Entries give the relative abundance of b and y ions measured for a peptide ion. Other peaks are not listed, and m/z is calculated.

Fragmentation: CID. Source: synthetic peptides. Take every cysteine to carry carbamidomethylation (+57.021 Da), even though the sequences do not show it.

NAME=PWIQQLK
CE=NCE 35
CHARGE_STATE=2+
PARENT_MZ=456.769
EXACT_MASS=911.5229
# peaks
147.113 <30> y1
260.197 <30> y2
284.139 <549> b2
388.255 <50> y3
397.223 <80> b3
408.242 <30> y6²⁺
516.314 <170> y4
525.282 <40> b4
629.398 <999> y5
653.341 <50> b5
766.425 <70> b6
815.477 <240> y6

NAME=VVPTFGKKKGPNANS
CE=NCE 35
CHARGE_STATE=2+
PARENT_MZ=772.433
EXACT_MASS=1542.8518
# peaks
559.247 <30> y6
570.350 <10> b11²⁺
574.315 <30> y11²⁺
673.365 <999> y13²⁺
687.342 <30> y7
719.912 <50> b14²⁺
722.899 <30> y14²⁺
729.429 <10> b7
815.437 <40> y8
857.524 <10> b8
985.619 <30> b9
1000.553 <40> y10
1147.622 <20> y11
1345.722 <40> y13

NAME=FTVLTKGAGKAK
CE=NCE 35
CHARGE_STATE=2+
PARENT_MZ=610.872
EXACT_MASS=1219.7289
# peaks
218.150 <97> y2
249.123 <146> b2
330.214 <512> y7²⁺
345.713 <24> b6²⁺
346.245 <49> y3
348.192 <122> b3
374.224 <97> b7²⁺
380.737 <49> y8²⁺
403.266 <195> y4
409.742 <49> b8²⁺
437.279 <171> y9²⁺
438.253 <97> b9²⁺
461.276 <219> b4
474.303 <171> y5
486.814 <609> y10²⁺
502.300 <49> b10²⁺
531.325 <999> y6
537.819 <682> b11²⁺
562.324 <414> b5
659.420 <439> y7
690.419 <171> b6
747.440 <146> b7
760.468 <999> y8
818.477 <317> b8
873.552 <779> y9
875.499 <97> b9
972.620 <268> y10
1003.594 <317> b10
1073.668 <219> y11
1074.631 <439> b11

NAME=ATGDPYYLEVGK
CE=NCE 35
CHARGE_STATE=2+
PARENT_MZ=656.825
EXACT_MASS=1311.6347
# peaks
204.134 <32> y2
230.114 <11> b3
303.203 <64> y3
345.140 <290> b4
354.700 <32> y6²⁺
432.245 <118> y4
436.232 <32> y7²⁺
442.193 <32> b5
484.758 <150> y8²⁺
542.271 <43> y9²⁺
545.329 <118> y5
570.782 <64> y10²⁺
605.257 <64> b6
621.306 <129> y11²⁺
708.393 <64> y6
768.320 <64> b7
871.456 <54> y7
881.404 <75> b8
968.509 <999> y8
1010.447 <86> b9
1083.536 <54> y9
1109.515 <107> b10
1140.557 <269> y10
1166.536 <32> b11

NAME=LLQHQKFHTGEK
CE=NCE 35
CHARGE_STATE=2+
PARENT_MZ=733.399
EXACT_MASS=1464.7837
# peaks
227.175 <114> b2
276.155 <45> y2
333.177 <159> y3
355.234 <102> b3
359.680 <23> y6²⁺
434.225 <477> y4
448.261 <34> b7²⁺
487.756 <34> y8²⁺
492.293 <261> b4
516.791 <45> b8²⁺
556.286 <386> y9²⁺
567.314 <159> b9²⁺
571.283 <318> y5
595.825 <102> b10²⁺
620.352 <795> b5
660.346 <999> b11²⁺
676.857 <386> y11²⁺
718.352 <568> y6
748.446 <216> b6
846.447 <613> y7
895.515 <170> b7
974.505 <386> y8
1032.574 <329> b8
1111.564 <590> y9
1133.621 <114> b9
1190.643 <114> b10
1239.623 <34> y10
1319.686 <45> b11

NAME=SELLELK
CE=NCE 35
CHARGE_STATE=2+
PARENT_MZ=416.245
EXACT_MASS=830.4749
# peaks
217.082 <450> b2
260.197 <100> y2
330.166 <130> b3
389.239 <90> y3
443.250 <40> b4
502.324 <240> y4
572.293 <60> b5
615.408 <999> y5
685.377 <20> b6

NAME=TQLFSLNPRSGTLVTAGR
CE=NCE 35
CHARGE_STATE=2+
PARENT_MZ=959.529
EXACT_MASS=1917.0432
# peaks
303.178 <54> y3
343.198 <216> b3
404.225 <162> y4
431.243 <27> y9²⁺
490.266 <54> b4
503.294 <162> y5
509.294 <54> y10²⁺
529.293 <81> b9²⁺
557.820 <648> y11²⁺
577.298 <81> b5
601.320 <81> b11²⁺
614.841 <135> y12²⁺
616.378 <135> y6
651.844 <54> b12²⁺
671.383 <216> y13²⁺
690.382 <108> b6
708.386 <54> b13²⁺
714.900 <324> y14²⁺
717.425 <216> y7
757.920 <54> b14²⁺
774.447 <459> y8
788.434 <324> y15²⁺
804.425 <162> b7
808.444 <81> b15²⁺
843.962 <297> b16²⁺
844.976 <378> y16²⁺
861.479 <999> y9
872.473 <189> b17²⁺
901.478 <189> b8
909.005 <432> y17²⁺
1017.580 <54> y10
1057.579 <486> b9
1114.633 <405> y11
1144.611 <135> b10
1201.632 <108> b11
1228.676 <108> y12
1302.680 <135> b12
1341.760 <54> y13
1415.764 <243> b13
1428.792 <27> y14
1514.833 <378> b14
1615.880 <189> b15
1686.917 <81> b16
1743.939 <513> b17

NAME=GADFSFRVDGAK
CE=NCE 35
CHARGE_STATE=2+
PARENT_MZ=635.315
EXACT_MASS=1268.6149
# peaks
244.093 <60> b3
275.171 <440> y3
390.198 <60> y4
391.161 <20> b4
440.238 <30> y8²⁺
478.193 <30> b5
489.267 <70> y5
513.772 <999> y9²⁺
562.262 <40> b11²⁺
571.285 <270> y10²⁺
606.804 <80> y11²⁺
625.262 <40> b6
645.368 <60> y6
781.363 <90> b7
792.436 <120> y7
879.468 <240> y8
880.431 <210> b8
995.458 <969> b9
1026.537 <40> y9
1052.480 <60> b10
1123.517 <330> b11
1141.564 <120> y10

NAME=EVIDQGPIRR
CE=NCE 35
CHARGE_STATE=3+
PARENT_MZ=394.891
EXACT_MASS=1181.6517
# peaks
175.119 <10> y1
229.118 <30> b2
271.182 <40> y4²⁺
299.693 <360> y5²⁺
363.722 <230> y6²⁺
421.236 <999> y7²⁺
457.229 <10> b4
477.778 <360> y8²⁺
585.288 <20> b5